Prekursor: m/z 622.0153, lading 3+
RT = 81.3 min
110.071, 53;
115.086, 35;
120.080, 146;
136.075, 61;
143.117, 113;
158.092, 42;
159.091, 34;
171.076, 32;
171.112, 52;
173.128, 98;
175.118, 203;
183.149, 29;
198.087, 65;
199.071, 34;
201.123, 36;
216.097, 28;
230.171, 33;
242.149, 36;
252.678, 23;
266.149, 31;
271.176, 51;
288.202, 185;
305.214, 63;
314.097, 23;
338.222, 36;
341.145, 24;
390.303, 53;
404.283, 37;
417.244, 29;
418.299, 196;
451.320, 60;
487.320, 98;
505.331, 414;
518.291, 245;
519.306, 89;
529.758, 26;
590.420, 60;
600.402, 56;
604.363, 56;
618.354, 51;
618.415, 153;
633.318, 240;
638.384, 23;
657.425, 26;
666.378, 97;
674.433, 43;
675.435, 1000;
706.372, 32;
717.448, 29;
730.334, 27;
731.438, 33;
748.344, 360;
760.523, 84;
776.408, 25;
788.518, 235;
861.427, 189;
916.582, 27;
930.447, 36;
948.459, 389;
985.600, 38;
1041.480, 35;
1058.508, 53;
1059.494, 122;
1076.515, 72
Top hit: [+304.2071]-LSIGLQSLDDTELR
Estimated confidence: 0.99
PTMs: a TMTpro tag on the N-terminus | Elemental formula: C74[13C]7H139N19[15N]2O28 | Calculated mass: 1863.0274 Da | Precursor error: -1.8 ppm | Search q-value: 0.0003 | From protein: Radical S-adenosyl methionine domain-containing protein 1, mitochondrial (RSAD1, Q9HA92) | Species: Homo sapiens
Peaks accounted for:
110.071, 53 [n/a];
115.086, 35 [n/a];
120.080, 146 [n/a];
136.075, 61 [n/a];
143.117, 113 [internal IG-CO];
158.092, 42 [y1-NH3];
159.091, 34 [n/a];
171.076, 32 [n/a];
171.112, 52 [internal IG];
173.128, 98 [internal SI-CO];
175.118, 203 [y1];
183.149, 29 [n/a];
198.087, 65 [internal QS-H2O];
199.071, 34 [n/a];
201.123, 36 [internal SI];
216.097, 28 [internal QS];
230.171, 33 [n/a];
242.149, 36 [internal LQ];
252.678, 23 [n/a];
266.149, 31 [n/a];
271.176, 51 [y2-NH3];
288.202, 185 [y2];
305.214, 63 [whole tag];
314.097, 23 [n/a];
338.222, 36 [n/a];
341.145, 24 [n/a];
390.303, 53 [a1];
404.283, 37 [n/a];
417.244, 29 [y3];
418.299, 196 [b1];
451.320, 60 [n/a];
487.320, 98 [b2-H2O];
505.331, 414 [b2];
518.291, 245 [y4];
519.306, 89 [n/a];
529.758, 26 [y9-H2O²⁺];
590.420, 60 [a3];
600.402, 56 [b3-H2O];
604.363, 56 [n/a];
618.354, 51 [n/a];
618.415, 153 [b3];
633.318, 240 [y5];
638.384, 23 [n/a];
657.425, 26 [b4-H2O];
666.378, 97 [n/a];
674.433, 43 [n/a];
675.435, 1000 [b4];
706.372, 32 [n/a];
717.448, 29 [n/a];
730.334, 27 [y6-H2O];
731.438, 33 [n/a];
748.344, 360 [y6];
760.523, 84 [a5];
776.408, 25 [n/a];
788.518, 235 [b5];
861.427, 189 [y7];
916.582, 27 [b6];
930.447, 36 [y8-H2O];
948.459, 389 [y8];
985.600, 38 [b7-H2O];
1041.480, 35 [n/a];
1058.508, 53 [y9-H2O];
1059.494, 122 [y9-NH3];
1076.515, 72 [y9]

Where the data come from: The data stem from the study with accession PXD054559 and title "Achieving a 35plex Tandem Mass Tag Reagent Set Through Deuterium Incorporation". Species of origin: Homo sapiens. Conditions of this sample: material: cells. Proteolytic enzyme: trypsin. Note that fragmentation was by HCD.